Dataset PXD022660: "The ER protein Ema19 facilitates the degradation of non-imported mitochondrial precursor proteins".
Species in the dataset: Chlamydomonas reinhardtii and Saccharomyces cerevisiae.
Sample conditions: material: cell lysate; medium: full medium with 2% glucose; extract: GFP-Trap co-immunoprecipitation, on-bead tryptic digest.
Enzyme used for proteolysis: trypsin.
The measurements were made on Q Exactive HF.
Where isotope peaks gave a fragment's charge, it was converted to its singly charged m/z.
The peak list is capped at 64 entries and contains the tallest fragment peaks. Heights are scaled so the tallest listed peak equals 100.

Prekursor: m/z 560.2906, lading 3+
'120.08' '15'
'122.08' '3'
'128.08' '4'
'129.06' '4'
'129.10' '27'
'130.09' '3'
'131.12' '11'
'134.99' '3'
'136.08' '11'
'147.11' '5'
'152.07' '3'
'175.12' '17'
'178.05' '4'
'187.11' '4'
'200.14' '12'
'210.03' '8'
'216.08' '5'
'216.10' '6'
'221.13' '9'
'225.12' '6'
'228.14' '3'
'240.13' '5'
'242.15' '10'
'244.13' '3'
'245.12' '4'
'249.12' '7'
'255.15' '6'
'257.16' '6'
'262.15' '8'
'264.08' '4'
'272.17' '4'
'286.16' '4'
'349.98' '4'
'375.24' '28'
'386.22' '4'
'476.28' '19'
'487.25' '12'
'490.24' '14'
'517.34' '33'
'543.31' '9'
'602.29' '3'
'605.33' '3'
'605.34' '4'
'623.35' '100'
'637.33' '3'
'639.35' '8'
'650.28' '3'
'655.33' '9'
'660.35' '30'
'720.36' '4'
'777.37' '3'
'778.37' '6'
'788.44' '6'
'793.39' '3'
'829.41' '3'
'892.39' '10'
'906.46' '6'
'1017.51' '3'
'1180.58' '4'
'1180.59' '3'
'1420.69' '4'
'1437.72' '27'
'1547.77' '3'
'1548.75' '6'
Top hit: LQKEYNDKVASMPR, probability 99%
Mods: none
Chemical formula: C72H119N21O23S
Calculated monoisotopic mass: 1677.8508 Da
Precursor error: -0.5 ppm
Bond coverage: 8 of 13
From protein: Threonine--tRNA ligase, cytoplasmic (THS1, P04801)
Organism: Saccharomyces cerevisiae
Precursor neutral mass: 1677.850 Da
Order not shown by the fragments: L1-Q2, K3-E4, N6-D7, V9-A10, S11-M12
What each peak is:
175.12	y1
272.17	y2
490.24	y4
660.35	y6
788.44	y7
1017.51	y9
1180.58	y10
1437.72	y12
242.15	b2
255.15	y2-NH3
1420.69	y12-NH3
1547.77	y13-H2O
1548.75	y13-NH3
225.12	b2-NH3
136.08	immonium Y